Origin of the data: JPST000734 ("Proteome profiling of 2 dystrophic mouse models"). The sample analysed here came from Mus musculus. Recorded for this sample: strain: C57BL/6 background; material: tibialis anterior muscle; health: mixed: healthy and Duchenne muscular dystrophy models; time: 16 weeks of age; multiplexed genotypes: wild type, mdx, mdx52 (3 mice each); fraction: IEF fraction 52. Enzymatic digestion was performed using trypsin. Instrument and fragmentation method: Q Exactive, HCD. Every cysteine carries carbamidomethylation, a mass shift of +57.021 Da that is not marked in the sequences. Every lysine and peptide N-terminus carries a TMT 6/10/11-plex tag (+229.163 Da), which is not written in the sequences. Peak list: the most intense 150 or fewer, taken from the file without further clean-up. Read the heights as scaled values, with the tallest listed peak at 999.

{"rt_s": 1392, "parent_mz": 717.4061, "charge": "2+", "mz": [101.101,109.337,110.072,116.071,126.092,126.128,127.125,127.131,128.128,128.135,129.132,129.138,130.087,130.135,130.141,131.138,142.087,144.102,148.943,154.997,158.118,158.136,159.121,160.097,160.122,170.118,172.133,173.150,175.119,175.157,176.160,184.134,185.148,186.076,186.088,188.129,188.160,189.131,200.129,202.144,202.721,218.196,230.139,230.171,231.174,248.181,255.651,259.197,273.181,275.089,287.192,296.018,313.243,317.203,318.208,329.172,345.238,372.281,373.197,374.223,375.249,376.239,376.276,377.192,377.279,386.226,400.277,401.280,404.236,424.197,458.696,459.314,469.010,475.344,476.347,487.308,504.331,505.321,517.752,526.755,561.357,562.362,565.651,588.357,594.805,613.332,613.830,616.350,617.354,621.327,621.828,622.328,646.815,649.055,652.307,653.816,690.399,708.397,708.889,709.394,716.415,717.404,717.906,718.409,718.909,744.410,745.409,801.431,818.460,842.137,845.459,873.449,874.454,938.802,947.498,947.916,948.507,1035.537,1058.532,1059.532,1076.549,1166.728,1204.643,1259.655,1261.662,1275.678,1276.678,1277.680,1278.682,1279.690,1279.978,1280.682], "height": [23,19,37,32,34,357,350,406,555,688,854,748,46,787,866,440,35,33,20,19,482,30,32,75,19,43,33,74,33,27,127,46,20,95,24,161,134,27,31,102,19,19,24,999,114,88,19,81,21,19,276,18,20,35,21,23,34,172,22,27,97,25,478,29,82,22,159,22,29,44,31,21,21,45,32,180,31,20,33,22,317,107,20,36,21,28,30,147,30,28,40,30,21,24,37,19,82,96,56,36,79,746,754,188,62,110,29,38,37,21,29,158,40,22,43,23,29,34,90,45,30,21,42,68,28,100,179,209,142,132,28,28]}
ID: GLSEQEGQK - 0.99
Modifications: only the fixed ones
Formula: C55[13C]8H106N14[15N]2O21
Theoretical neutral mass: 1432.7928 Da
Precursor mass error: +3.4 ppm
Share of listed intensity explained: 74%
Bonds covered: 8 of 8
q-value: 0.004
Organism: Mus musculus
Measured neutral mass: 1432.798 Da
Termini: one end was not made by the enzyme
Residues the ladder does not order: none
Peaks accounted for: 126.128 [reporter], 127.125 [reporter], 127.131 [reporter], 128.128 [reporter], 128.135 [reporter], 129.132 [reporter], 129.138 [reporter], 130.135 [reporter], 130.141 [reporter], 131.138 [reporter], 230.171 [intact tag], 231.174 [intact tag isotope], 259.197 [a1], 287.192 [b1], 372.281 [a2], 376.276 [y1], 377.279 [y1 isotope], 400.277 [b2], 401.280 [b2 isotope], 459.314 [a3], 487.308 [b3], 504.331 [y2], 561.357 [y3], 562.362 [y3 isotope], 588.357 [a4], 616.350 [b4], 617.354 [b4 isotope], 690.399 [y4], 708.397 [prec-H2O++], 708.889 [prec-NH3++], 709.394 [prec-NH3++ isotope], 716.415 [a5], 717.404 [prec++], 717.906 [prec++ isotope], 718.409 [prec++ 2nd isotope], 718.909 [prec++ 3rd isotope], 744.410 [b5], 745.409 [b5 isotope], 801.431 [y5-NH3], 818.460 [y5], 845.459 [a6], 873.449 [b6], 874.454 [b6 isotope], 947.498 [y6], 948.507 [y6 isotope], 1058.532 [b8], 1059.532 [b8 isotope]